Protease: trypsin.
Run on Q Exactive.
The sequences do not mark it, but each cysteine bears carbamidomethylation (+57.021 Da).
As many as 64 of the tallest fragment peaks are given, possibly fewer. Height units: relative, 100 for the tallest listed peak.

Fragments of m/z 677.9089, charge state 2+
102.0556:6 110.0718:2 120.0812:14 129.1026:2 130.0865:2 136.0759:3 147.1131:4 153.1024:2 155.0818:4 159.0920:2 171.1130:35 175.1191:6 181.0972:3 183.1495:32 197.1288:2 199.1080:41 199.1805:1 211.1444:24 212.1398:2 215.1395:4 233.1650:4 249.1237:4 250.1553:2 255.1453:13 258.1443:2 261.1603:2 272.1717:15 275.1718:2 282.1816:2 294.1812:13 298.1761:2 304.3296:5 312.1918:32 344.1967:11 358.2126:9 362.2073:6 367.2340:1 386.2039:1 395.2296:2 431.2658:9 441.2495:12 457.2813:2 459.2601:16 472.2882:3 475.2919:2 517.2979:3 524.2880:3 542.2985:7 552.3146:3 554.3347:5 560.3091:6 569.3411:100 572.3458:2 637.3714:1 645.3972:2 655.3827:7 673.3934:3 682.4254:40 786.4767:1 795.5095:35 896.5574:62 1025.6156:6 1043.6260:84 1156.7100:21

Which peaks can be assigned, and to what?
175.1191 y1 | 272.1717 y2 | 472.2882 y4 | 569.3411 y5 | 682.4254 y6 | 795.5095 y7 | 896.5574 y8 | 1043.6260 y9 | 1156.7100 y10 | 199.1080 b2 | 312.1918 b3 | 459.2601 b4 | 560.3091 b5 | 673.3934 b6 | 786.4767 b7 | 255.1453 y2-17 | 552.3146 y5-17 | 1025.6156 y9-18 | 181.0972 b2-18 | 294.1812 b3-18 | 441.2495 b4-18 | 542.2985 b5-18 | 655.3827 b6-18 | 171.1130 a2 | 431.2658 a4 | 645.3972 a6 | 183.1495 internal-PI-28 | 197.1288 internal-TL-18 | 211.1444 internal-PI | 215.1395 internal-TL | 233.1650 internal-IF-28 | 249.1237 internal-FT | 261.1603 internal-IF | 298.1761 internal-IPS | 344.1967 internal-IFT-18 | 358.2126 internal-PIF | 362.2073 internal-IFT | 395.2296 internal-PSIP | 475.2919 internal-IFTL | 572.3458 internal-PIFTL | 120.0812 immonium F

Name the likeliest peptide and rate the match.
1) TPIFTLIPSIPR - secure, 99%

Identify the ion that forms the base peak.
m/z 569.3411 corresponds to y5, i.e. the last 5 residues (PSIPR), charge 1+.

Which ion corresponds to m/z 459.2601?
That's b4 at m/z 459.2601, in other words the first 4 residues (TPIF), charge 1+.

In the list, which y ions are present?
y1, y2, y4, y5, y6, y7, y8, y9 and y10.